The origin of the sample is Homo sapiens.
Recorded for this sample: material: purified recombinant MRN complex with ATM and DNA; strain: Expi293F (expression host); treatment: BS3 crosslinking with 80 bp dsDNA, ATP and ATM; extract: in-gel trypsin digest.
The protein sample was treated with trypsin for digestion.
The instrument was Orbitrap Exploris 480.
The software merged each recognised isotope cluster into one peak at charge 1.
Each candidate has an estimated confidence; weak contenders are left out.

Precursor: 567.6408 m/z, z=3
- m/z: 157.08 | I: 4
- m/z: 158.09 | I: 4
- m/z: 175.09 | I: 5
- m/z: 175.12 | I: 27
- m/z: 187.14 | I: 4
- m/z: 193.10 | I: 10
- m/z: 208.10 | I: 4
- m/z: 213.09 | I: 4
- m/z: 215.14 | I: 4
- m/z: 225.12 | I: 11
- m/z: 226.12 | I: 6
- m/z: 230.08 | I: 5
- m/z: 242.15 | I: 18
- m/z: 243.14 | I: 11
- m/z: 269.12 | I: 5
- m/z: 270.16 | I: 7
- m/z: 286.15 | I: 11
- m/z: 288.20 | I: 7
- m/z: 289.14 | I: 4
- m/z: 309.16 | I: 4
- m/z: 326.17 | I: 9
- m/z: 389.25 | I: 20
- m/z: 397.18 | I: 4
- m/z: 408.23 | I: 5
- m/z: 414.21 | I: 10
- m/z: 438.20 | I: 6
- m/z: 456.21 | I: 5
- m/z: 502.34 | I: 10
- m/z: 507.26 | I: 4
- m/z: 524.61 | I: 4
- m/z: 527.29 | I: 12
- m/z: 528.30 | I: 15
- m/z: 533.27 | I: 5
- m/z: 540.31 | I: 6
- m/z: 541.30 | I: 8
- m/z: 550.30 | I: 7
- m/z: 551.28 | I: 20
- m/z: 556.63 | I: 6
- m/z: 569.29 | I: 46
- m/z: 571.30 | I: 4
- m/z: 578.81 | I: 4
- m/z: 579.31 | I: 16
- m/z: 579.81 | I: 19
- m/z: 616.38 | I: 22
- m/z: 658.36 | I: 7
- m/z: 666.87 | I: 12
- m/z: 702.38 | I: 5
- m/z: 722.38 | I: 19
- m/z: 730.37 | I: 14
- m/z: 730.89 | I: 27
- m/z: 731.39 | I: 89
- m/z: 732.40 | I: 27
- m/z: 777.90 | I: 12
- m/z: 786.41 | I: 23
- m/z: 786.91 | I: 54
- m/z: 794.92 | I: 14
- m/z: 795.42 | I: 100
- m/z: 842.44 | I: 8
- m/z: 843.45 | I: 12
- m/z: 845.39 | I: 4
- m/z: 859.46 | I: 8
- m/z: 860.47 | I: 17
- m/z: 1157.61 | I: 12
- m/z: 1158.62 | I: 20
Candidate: not identified